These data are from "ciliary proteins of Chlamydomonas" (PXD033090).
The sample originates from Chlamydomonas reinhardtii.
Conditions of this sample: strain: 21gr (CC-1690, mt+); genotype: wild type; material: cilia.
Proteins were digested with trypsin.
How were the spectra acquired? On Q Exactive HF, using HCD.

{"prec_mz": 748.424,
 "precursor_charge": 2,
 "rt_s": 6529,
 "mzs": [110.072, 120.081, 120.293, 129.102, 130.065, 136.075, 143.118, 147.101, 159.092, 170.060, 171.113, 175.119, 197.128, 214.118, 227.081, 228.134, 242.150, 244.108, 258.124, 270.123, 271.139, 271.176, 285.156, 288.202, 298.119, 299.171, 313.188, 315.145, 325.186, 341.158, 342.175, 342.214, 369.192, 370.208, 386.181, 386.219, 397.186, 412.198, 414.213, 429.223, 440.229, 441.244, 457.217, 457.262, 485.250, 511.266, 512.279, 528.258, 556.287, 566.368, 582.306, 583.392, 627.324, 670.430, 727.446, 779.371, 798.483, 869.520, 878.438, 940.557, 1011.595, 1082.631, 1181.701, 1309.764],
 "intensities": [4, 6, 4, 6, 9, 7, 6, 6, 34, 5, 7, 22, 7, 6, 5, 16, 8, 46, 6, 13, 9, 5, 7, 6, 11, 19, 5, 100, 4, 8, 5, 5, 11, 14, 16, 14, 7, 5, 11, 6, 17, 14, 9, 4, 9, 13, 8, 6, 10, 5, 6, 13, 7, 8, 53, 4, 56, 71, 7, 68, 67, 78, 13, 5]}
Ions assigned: 175.119 [y1 +R]; 288.202 [y2 +L]; 583.392 [y5 +PVV]; 670.430 [y6 +S]; 727.446 [y7 +G]; 798.483 [y8 +A]; 869.520 [y9 +A]; 940.557 [y10 +A]; 1011.595 [y11 +A]; 1082.631 [y12 +A]; 1181.701 [y13 +V]; 1309.764 [y15 +GA]; 244.108 [b2 +WG]; 315.145 [b3 +A]; 414.213 [b4 +V]; 485.250 [b5 +A]; 556.287 [b6 +A]; 627.324 [b7 +A]; 271.176 [y2-NH3]; 566.368 [y5-NH3]; 386.219 [a4]; 143.118 [internal-AV-CO]; 171.113 [internal-AV]; 197.128 [internal-PV]; 214.118 [internal-AAA]; 228.134 [internal-GAV]; 242.150 [internal-AVA]; 271.139 [internal-AAAG]; 285.156 [internal-AAAA]; 299.171 [internal-GAVA]; 313.188 [internal-AVAA]; 159.092 [imm(W)]
First choice: WGAVAAAAAGSPVVLR [near certain]
Modifications: none; Theoretical neutral mass: 1494.8307 Da; Explained intensity: 76%; Bonds covered: 13 of 15; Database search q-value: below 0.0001; Protein's organism: Chlamydomonas reinhardtii; Precursor neutral mass: 1494.833 Da; Order taken from the database: P12-V14